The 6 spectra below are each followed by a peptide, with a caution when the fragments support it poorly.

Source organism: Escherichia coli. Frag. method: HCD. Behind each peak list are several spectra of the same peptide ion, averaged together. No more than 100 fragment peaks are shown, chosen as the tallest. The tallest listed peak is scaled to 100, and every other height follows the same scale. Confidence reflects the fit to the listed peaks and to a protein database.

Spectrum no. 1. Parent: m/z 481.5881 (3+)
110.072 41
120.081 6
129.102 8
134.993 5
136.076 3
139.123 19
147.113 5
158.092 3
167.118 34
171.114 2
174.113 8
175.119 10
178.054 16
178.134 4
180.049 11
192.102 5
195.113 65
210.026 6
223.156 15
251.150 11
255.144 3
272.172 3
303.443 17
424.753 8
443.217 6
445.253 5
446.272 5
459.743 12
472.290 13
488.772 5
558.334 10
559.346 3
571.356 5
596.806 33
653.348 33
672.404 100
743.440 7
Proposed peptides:
1) HLTDRFDIGGGVR | 99%
Formula: C62H99N21O19
Assignments: 110.072 = immonium H, 120.081 = immonium F, 158.092 = y1-NH3, 175.119 = y1, 223.156 = a2, 251.150 = b2, 443.217 = b7++, 445.253 = y5, 488.772 = y9++, 558.334 = y6, 559.346 = y6 13C, 596.806 = y11++, 653.348 = y12++

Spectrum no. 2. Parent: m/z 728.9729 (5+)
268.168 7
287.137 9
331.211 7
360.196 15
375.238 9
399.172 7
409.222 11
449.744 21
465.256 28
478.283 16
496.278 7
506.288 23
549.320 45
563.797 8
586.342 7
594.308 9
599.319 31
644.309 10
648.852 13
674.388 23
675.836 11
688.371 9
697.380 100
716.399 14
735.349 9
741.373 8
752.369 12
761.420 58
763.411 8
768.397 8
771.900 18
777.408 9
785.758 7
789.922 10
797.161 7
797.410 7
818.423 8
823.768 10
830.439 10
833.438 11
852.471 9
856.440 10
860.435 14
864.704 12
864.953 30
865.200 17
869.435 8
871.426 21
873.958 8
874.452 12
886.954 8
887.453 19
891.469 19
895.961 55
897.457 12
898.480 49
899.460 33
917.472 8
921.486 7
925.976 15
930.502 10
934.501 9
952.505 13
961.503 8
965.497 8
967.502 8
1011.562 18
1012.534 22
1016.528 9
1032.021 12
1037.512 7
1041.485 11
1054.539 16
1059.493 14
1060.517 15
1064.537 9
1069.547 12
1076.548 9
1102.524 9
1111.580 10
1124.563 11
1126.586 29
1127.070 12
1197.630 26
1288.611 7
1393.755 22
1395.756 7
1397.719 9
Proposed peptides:
1) GQSALHFSSGSLDLLSHLPDGQPVADIHSGLESLR | 99%
Formula: C158H250N46O53
Assignments: 268.168 = int(PVA), 287.137 = int(QSA), 375.238 = y3, 409.222 = int(SALH), 449.744 = y8++, 465.256 = y13+++, 496.278 = int(PVADI), 506.288 = y9++, 563.797 = y10++, 594.308 = b6, 599.319 = y11++, 644.309 = b13++, 648.852 = y12++, 674.388 = y6, 697.380 = y13++, 741.373 = b7, 761.420 = y7, 789.922 = y15++, 823.768 = y23+++, 860.435 = b17-H2O++, 869.435 = b17++, 886.954 = y17-H2O++, 887.453 = y17-NH3++, 895.961 = y17++, 898.480 = y8, 917.472 = b18-NH3++, 925.976 = b18++, 952.505 = y18++, 965.497 = b19-H2O++, 967.502 = y28+++, 1011.562 = y9, 1016.528 = y29+++, 1032.021 = b20++, 1041.485 = b11-H2O, 1059.493 = b11, 1124.563 = b22++, 1126.586 = y10, 1197.630 = y11, 1393.755 = y13

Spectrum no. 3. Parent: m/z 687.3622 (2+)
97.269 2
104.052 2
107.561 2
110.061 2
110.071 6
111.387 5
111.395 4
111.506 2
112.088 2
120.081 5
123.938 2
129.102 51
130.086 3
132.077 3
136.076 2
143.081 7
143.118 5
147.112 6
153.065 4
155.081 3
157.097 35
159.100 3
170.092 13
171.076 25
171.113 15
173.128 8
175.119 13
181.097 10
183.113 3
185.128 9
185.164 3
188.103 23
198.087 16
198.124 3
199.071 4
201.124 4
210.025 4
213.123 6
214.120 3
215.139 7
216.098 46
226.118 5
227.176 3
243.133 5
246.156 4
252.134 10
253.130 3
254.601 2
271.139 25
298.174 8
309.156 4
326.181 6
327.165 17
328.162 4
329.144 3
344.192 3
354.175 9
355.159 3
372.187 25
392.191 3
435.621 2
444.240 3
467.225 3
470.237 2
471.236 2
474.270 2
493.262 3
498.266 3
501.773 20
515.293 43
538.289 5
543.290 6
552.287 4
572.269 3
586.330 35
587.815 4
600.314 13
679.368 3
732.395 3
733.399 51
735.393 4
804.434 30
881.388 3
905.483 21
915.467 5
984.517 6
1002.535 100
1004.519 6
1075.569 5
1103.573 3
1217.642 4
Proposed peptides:
1) GVNTPTAFAPTAAR | 99%
Formula: C60H96N18O19
Protein match: Pyrimidine monooxygenase RutA (rutA, P75898)
Location: 229-242
Taxon: Escherichia coli
Assignments: 112.088 = immonium R-NH3, 120.081 = immonium F, 129.102 = a2, 143.081 = int(AA), 157.097 = b2, 175.119 = y1, 188.103 = int(NT-CO), 198.087 = int(NT-H2O), 214.120 = int(VN), 216.098 = int(NT), 246.156 = y2, 253.130 = b3-H2O, 271.139 = b3, 344.192 = a4, 354.175 = b4-H2O, 355.159 = b4-NH3, 372.187 = b4, 444.240 = y9-H2O++, 493.262 = y10-NH3++, 498.266 = y5-NH3, 501.773 = y10++, 515.293 = y5, 543.290 = y11-H2O++, 586.330 = y6, 600.314 = y12-H2O++, 733.399 = y7, 804.434 = y8, 905.483 = y9, 984.517 = y10-H2O, 1002.535 = y10, 1103.573 = y11

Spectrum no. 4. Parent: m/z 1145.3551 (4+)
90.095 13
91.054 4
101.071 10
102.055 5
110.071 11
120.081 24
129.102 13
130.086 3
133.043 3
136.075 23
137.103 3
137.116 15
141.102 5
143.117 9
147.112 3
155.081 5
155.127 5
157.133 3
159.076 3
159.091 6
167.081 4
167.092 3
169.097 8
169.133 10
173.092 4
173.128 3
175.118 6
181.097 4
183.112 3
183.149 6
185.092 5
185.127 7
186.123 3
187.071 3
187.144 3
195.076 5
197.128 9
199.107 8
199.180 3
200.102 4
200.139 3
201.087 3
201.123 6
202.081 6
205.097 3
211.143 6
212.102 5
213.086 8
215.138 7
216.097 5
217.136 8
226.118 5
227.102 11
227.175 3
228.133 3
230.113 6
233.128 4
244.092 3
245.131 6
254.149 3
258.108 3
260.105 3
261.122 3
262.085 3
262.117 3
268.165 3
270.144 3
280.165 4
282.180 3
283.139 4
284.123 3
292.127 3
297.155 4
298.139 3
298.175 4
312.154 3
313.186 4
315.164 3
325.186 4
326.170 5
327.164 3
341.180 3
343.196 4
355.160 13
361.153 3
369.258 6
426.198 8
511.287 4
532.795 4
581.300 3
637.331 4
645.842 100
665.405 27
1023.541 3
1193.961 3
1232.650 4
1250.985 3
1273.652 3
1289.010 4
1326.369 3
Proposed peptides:
1) GIATC[+57.0215]VLLGNPAEINRVAASQGVELGAGIEIVDPEVVRESYVGR | 60%
Assignments: 101.071 = immonium Q, 102.055 = immonium E, 133.043 = immonium C(cam), 136.075 = immonium Y, 143.117 = a2, 175.118 = y1, 212.102 = int(AAS-H2O), 230.113 = int(AAS), 283.139 = int(NPA), 298.139 = int(PAE), 312.154 = int(VDP), 325.186 = b4-H2O, 326.170 = int(PEV), 343.196 = b4, 361.153 = int(TC[+57.0215]V), 532.795 = y9++, 581.300 = y5, 637.331 = y11-NH3++, 645.842 = y11++, 1193.961 = y34+++, 1250.985 = y36+++, 1273.652 = y11-NH3, 1326.369 = y38+++

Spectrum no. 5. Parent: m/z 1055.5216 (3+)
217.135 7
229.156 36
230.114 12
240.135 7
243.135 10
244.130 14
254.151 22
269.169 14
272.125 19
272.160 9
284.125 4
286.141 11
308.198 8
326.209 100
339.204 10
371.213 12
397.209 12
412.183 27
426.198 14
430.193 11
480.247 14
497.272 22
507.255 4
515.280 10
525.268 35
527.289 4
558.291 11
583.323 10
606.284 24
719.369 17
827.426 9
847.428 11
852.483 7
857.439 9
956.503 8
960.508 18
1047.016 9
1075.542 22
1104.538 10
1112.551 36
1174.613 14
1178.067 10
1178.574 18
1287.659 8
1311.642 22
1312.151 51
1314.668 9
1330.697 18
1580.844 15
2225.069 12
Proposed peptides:
1) GTLN[+0.9840]GVPAVMPGMWGDHLGVVDLQLSNNSGK | 90%
Formula: C137H218N38O44S2
Assignments: 254.151 = b3-H2O, 272.125 = int(N[+0.9840]GV), 272.160 = b3, 286.141 = int(LN[+0.9840]G), 426.198 = b5-H2O, 525.268 = b6-H2O, 606.284 = y6, 719.369 = y7, 847.428 = y8, 960.508 = y9, 1075.542 = y10, 1112.551 = y21++, 1174.613 = y11, 1178.067 = y22++, 1178.574 = y22++ 13C, 1311.642 = y25++, 1312.151 = y25++ 13C, 1314.668 = b26-H2O++, 1330.697 = y13, 1580.844 = y15

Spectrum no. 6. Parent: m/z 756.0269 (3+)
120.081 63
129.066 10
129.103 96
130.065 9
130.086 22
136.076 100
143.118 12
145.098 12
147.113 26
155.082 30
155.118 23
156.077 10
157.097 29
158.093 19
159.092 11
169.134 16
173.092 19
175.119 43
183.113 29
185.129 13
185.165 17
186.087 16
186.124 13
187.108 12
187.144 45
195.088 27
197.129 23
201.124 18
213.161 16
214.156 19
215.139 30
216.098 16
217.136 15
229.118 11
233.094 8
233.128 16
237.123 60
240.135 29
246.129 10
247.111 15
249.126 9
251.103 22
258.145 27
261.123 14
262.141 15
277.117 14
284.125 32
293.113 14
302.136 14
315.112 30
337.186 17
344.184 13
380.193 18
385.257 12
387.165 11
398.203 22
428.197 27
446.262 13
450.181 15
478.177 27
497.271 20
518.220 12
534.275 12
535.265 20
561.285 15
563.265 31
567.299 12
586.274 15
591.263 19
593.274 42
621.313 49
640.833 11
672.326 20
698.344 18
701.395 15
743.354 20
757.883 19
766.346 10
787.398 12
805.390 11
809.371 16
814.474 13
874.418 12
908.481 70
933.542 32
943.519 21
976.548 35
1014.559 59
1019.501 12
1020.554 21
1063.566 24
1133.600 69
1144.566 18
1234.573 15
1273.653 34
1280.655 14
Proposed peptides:
1) GVTYTGN[+0.9840]YEFPQPLHDALDK | 99%
Formula: C103H148N24O34
Assignments: 120.081 = immonium F, 129.103 = a2, 130.086 = y1-NH3, 136.076 = immonium Y, 147.113 = y1, 157.097 = b2, 240.135 = b3-H2O, 258.145 = b3, 262.141 = y2, 446.262 = y4, 561.285 = y5, 567.299 = y10++, 640.833 = y11++, 698.344 = y6, 908.481 = y8, 1019.501 = y9-NH3, 1133.600 = y10, 1280.655 = y11